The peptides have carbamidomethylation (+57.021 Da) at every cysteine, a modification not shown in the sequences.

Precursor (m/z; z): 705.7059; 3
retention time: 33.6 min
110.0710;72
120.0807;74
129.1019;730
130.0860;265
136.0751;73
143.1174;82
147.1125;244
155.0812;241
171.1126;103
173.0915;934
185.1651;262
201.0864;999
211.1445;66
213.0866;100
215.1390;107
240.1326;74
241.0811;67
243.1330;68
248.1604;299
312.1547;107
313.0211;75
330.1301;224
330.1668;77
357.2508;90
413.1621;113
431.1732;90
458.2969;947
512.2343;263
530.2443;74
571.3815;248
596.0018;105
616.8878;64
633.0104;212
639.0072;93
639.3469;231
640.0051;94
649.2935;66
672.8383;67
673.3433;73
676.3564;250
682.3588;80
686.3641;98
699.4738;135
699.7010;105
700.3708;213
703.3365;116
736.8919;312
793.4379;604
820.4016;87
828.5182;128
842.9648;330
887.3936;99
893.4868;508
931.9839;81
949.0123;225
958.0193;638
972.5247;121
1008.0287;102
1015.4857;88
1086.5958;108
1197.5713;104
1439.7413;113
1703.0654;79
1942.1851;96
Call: AEETVIKEEEEEKLPLTK, probability 99%
Molecular formula: C92H155N21O35; Share of listed intensity explained: 71%; Bonds covered: 13 of 17; Organism: Homo sapiens; Precursor neutral mass: 2114.096 Da
Marked peaks:
110.0710;72 <?>
120.0807;74 <?>
129.1019;730 <y1-H2O>
130.0860;265 <y1-NH3>
136.0751;73 <?>
143.1174;82 <?>
147.1125;244 <y1>
155.0812;241 <?>
171.1126;103 <?>
173.0915;934 <a2>
185.1651;262 <?>
201.0864;999 <b2>
211.1445;66 <internal-LP>
213.0866;100 <?>
215.1390;107 <internal-LT>
240.1326;74 <?>
241.0811;67 <?>
243.1330;68 <?>
248.1604;299 <y2>
312.1547;107 <internal-ETV-H2O>
313.0211;75 <?>
330.1301;224 <b3>
330.1668;77 <internal-ETV>
357.2508;90 <?>
413.1621;113 <b4-H2O>
431.1732;90 <b4>
458.2969;947 <y4>
512.2343;263 <b5-H2O>
530.2443;74 <b5>
571.3815;248 <y5>
596.0018;105 <y15+++>
616.8878;64 <?>
633.0104;212 <?>
639.0072;93 <?>
639.3469;231 <?>
640.0051;94 <?>
649.2935;66 <?>
672.8383;67 <y11++>
673.3433;73 <y11++ isotope>
676.3564;250 <?>
682.3588;80 <?>
686.3641;98 <?>
699.4738;135 <y6>
699.7010;105 <precursor-H2O+++>
700.3708;213 <?>
703.3365;116 <?>
736.8919;312 <y12++>
793.4379;604 <y13++>
820.4016;87 <b14-H2O++>
828.5182;128 <y7>
842.9648;330 <y14++>
887.3936;99 <?>
893.4868;508 <y15++>
931.9839;81 <?>
949.0123;225 <y16-H2O++>
958.0193;638 <y16++>
972.5247;121 <?>
1008.0287;102 <?>
1015.4857;88 <?>
1086.5958;108 <y9>
1197.5713;104 <?>
1439.7413;113 <?>
1703.0654;79 <?>
1942.1851;96 <?>

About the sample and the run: organism=Homo sapiens. Fragmentation: HCD.